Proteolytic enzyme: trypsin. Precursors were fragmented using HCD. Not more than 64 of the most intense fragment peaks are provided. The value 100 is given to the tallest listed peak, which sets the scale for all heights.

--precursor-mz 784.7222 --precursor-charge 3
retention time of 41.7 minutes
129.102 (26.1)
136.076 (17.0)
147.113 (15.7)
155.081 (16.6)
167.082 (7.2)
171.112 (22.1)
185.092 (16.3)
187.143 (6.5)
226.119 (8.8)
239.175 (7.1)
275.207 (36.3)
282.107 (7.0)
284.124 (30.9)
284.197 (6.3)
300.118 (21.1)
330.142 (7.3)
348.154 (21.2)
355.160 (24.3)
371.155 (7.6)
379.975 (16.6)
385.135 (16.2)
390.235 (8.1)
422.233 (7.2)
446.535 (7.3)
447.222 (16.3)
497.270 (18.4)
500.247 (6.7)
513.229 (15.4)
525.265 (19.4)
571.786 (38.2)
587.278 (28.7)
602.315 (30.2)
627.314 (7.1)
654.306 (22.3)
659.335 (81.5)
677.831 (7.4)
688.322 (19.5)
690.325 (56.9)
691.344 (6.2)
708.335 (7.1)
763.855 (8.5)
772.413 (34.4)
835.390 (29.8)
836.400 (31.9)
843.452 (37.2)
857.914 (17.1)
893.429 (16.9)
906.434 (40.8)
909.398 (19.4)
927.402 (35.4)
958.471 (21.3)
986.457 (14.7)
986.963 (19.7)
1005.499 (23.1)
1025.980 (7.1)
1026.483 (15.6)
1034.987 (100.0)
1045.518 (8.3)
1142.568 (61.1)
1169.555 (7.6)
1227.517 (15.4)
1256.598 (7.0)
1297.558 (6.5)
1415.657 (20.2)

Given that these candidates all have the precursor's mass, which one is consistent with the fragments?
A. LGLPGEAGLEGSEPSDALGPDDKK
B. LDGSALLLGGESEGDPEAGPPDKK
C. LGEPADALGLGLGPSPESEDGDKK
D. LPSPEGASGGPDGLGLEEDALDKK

A - LGLPGEAGLEGSEPSDALGPDDKK.

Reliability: high, 99%
Assigned peaks: 129.102 -> y1-H2O; 147.113 -> y1; 155.081 -> int. PG; 167.082 -> int. PS-H2O; 171.112 -> b2; 185.092 -> int. PS; 275.207 -> y2; 282.107 -> int. PSD-H2O; 284.124 -> int. PGE; 284.197 -> b3; 300.118 -> int. PSD; 355.160 -> int. PGEA; 371.155 -> int. GSEP; 385.135 -> int. GPDD; 390.235 -> y3; 422.233 -> y8++; 525.265 -> int. PGEAGL; 571.786 -> y11++; 602.315 -> y5; 659.335 -> y6; 690.325 -> y21+++; 708.335 -> y14++; 763.855 -> y15-H2O++; 772.413 -> y7; 843.452 -> y8; 857.914 -> y17++; 893.429 -> y18++; 958.471 -> y9; 986.457 -> y20++; 986.963 -> y20++ 13C; 1025.980 -> y21-H2O++; 1026.483 -> y21-NH3++; 1034.987 -> y21++; 1045.518 -> y10; 1142.568 -> y11; 1415.657 -> y14